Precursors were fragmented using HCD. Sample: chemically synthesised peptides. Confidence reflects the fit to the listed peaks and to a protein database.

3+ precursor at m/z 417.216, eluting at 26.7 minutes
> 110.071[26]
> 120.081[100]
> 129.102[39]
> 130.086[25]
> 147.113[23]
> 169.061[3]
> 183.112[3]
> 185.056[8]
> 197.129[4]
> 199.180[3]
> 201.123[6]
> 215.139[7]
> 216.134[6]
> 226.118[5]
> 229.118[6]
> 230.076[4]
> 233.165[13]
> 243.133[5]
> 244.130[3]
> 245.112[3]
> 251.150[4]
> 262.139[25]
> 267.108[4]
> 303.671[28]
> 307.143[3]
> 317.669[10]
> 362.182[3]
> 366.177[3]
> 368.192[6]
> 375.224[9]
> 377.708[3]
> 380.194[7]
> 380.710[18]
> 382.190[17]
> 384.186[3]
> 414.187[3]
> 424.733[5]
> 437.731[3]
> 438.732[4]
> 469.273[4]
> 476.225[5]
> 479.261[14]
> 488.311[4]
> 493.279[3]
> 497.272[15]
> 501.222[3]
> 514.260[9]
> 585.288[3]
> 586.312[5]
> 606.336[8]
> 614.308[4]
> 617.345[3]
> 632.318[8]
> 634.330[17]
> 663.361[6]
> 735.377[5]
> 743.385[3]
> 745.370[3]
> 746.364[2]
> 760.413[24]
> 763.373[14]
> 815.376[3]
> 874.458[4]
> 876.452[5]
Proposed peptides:
* FLDNPC[Carbamidomethyl]RSLK, 90%
Chemical formula: C54H88N16O16S
Calculated monoisotopic mass: 1248.6285 Da
Intensity explained: 43%
Precursor neutral mass: 1248.626 Da
Stretches of unproven order: L2-D3, C6-L9
Explained peaks: 120.081: immonium F, 129.102: y1-H2O, 130.086: y1-NH3, 147.113: y1, 233.165: a2, 368.192: y9+++, 380.710: y6++, 437.731: y7++, 501.222: PC[Carbamidomethyl]RS internal, 614.308: PC[Carbamidomethyl]RSL internal, 663.361: y5, 743.385: y6-NH3, 760.413: y6, 874.458: y7